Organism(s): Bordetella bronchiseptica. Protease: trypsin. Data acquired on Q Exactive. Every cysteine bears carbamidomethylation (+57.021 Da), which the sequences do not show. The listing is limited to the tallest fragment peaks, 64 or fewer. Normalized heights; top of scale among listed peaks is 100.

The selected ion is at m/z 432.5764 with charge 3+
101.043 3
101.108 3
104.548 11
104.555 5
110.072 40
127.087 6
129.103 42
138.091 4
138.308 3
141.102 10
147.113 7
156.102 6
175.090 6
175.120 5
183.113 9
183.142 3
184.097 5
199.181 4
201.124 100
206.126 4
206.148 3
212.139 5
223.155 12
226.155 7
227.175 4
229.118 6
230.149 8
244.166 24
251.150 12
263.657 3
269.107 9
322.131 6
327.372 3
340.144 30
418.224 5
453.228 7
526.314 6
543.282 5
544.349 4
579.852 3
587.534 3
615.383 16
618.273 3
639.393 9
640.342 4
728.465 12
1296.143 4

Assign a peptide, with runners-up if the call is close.
- DLAMHIAATKPK, 0.99

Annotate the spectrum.
a2: 201.124
y1-H2O: 129.103
immonium H: 110.072
int(AMH): 340.144
y2: 244.166
y6: 615.383
int(HI-CO): 223.155
int(HI): 251.150
y7: 728.465
int(MH): 269.107
int(TK): 230.149
y2-H2O: 226.155
y1: 147.113
int(LAMH): 453.228
b2: 229.118
int(TK-H2O): 212.139
y5: 544.349
immonium K: 101.108

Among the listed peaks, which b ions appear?
b2.